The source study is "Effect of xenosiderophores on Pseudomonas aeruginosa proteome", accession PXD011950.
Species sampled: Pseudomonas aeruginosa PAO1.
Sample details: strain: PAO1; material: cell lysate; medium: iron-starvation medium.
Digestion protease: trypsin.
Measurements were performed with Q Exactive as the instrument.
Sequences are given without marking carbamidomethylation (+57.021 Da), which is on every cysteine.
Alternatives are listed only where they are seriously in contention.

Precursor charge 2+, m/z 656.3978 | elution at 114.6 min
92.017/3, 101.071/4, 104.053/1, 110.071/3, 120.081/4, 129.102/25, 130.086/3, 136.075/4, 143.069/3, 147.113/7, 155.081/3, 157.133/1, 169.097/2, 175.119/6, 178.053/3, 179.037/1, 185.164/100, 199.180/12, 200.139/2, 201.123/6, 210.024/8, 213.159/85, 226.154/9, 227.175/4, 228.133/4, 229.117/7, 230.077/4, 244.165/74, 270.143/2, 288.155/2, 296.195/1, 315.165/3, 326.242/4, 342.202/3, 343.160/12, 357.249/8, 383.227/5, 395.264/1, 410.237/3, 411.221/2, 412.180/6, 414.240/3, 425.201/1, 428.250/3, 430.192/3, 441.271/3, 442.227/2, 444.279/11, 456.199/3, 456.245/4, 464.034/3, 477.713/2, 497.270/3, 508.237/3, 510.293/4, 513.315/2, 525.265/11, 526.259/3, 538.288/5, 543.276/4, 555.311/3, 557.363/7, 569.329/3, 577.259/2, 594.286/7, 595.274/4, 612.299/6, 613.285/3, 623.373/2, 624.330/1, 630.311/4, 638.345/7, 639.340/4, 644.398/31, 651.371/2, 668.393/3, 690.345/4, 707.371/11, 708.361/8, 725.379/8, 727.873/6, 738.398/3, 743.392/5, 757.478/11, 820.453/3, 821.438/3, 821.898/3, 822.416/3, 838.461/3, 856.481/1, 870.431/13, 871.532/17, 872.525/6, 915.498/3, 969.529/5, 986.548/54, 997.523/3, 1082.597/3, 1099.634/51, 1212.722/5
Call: VLIDNLSLSIPK (0.99)
Modified residues: none
Molecular formula: C60H106N14O18
Precursor error: +0.1 ppm
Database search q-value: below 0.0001
Protein match: Energy-dependent translational throttle protein EttA (ettA, Q9HVJ1)
Precursor neutral mass: 1310.781 Da
Fragment assignments: 129.102 is y1-H2O, 130.086 is y1-NH3, 147.113 is y1, 185.164 is a2, 199.180 is internal LI-CO, 200.139 is internal NL-CO, 201.123 is internal LS, 213.159 is b2, 226.154 is y2-H2O, 227.175 is internal LI, 228.133 is internal NL, 229.117 is internal ID, 230.077 is internal DN, 244.165 is y2, 270.143 is internal SLS-H2O, 288.155 is internal SLS, 315.165 is internal NLS, 326.242 is b3, 342.202 is internal LID, 343.160 is internal IDN, 357.249 is y3, 428.250 is internal NLSL, 430.192 is internal DNLS, 441.271 is b4, 444.279 is y4, 456.245 is internal LIDN, 538.288 is b5-NH3, 555.311 is b5, 557.363 is y5, 644.398 is y6, 651.371 is b6-NH3, 668.393 is b6, 738.398 is b7-NH3, 757.478 is y7, 871.532 is y8, 969.529 is y9-NH3, 986.548 is y9, 1082.597 is y10-NH3, 1099.634 is y10, 1212.722 is y11